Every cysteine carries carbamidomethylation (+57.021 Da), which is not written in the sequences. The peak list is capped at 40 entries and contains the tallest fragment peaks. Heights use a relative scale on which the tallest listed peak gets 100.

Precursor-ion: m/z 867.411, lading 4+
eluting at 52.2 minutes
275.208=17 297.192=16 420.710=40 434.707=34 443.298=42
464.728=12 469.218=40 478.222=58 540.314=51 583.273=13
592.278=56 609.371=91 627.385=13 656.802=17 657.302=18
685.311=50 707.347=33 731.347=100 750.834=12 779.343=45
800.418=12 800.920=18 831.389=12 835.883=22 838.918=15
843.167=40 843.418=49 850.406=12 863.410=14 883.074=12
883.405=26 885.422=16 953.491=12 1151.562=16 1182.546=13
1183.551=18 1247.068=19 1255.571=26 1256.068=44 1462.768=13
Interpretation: RPFTNDHSLDEGMGLVHSNTATEHIPS[+79.9663]PAKK (near certain, 98%)
Mods: phosphorylation on S27; Chemical formula: C145H229N44O51PS; Theoretical neutral mass: 3465.6137 Da; Matched intensity: 76%; Protein's organism: Mus musculus; Observed mass: 3465.615 Da; Stretches of unproven order: R1-D6, L9-D10, H17-E23, P26-S27, P28-A29
Ion assignments: 275.208 = y2 +KK, 443.298 = y4 +PA, 707.347 = y6 +PS[+79.9663], 731.347 = b6, 434.707 = b7 2+ +H, 478.222 = b8 2+ +S, 1183.551 = b10 +LD, 592.278 = b10 2+, 656.802 = b11 2+ +E, 685.311 = b12 2+ +G, 750.834 = b13 2+ +M, 779.343 = b14 2+ +G, 835.883 = b15 2+ +L, 885.422 = b16 2+ +V, 1255.571 = b23 2+, 883.074 = b24 3+ +H, 609.371 = y6-H3PO4, 1462.768 = y14-H3PO4, 800.418 = y15-H3PO4 2+, 469.218 = b8-H2O 2+, 583.273 = b10-H2O 2+, 1182.546 = b22-NH3 2+, 1247.068 = b23-NH3 2+, 297.192 = PAK internal, 657.302 = b11 2+ M+1, 800.920 = y15-H3PO4 2+ M+1, 883.405 = b24 3+ M+1, 1256.068 = b23 2+ M+1

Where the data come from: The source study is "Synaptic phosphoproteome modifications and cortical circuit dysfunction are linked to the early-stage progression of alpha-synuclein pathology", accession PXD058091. Organism(s): Mus musculus. Cortex homogenized in ammonium bicarbonate with inhibitors, acetone precipitated, reduced/alkylated (iodoethanol), barocycler trypsin digestion, C18 desalting, PolyMAC phosphopeptide enrichment; nanoLC C18 160-min gradient, Orbitrap Fusion Lumos DDA HCD. Sample details: strain: C57; material: sensorimotor cortex homogenate; treatment: alpha-synuclein preformed fibrils; time: 3 months post-injection; extract: phosphopeptide enrichment (PolyMAC). Peptides were generated by digestion with trypsin. Tandem mass spectra were obtained on Orbitrap Fusion Lumos by means of HCD fragmentation.